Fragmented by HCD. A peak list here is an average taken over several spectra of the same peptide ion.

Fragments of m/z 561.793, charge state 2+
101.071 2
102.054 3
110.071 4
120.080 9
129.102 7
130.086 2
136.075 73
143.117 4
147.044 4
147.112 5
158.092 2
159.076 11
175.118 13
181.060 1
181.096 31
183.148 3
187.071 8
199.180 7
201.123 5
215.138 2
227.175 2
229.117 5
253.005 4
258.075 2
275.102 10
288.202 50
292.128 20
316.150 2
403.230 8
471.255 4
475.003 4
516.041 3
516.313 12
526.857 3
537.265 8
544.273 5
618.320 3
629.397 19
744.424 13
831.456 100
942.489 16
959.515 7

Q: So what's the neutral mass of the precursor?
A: Result 1121.571 Da; calc: (m/z − 1.00728) × 2.

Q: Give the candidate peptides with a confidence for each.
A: YQSDIIDLR, very strong

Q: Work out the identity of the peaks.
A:
m/z 101.071: imm(Q)
m/z 136.075: imm(Y)
m/z 158.092: y1-NH3
m/z 175.118: y1
m/z 199.180: internal II-CO
m/z 201.123: internal DI-CO
m/z 227.175: internal II
m/z 229.117: internal DI
m/z 275.102: b2-NH3
m/z 288.202: y2
m/z 292.128: b2
m/z 316.150: internal SDI
m/z 403.230: y3
m/z 471.255: y8-H2O++
m/z 516.313: y4
m/z 629.397: y5
m/z 744.424: y6
m/z 831.456: y7
m/z 942.489: y8-NH3
m/z 959.515: y8

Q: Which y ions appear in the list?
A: y1, y2, y3, y4, y5, y6, y7 and y8.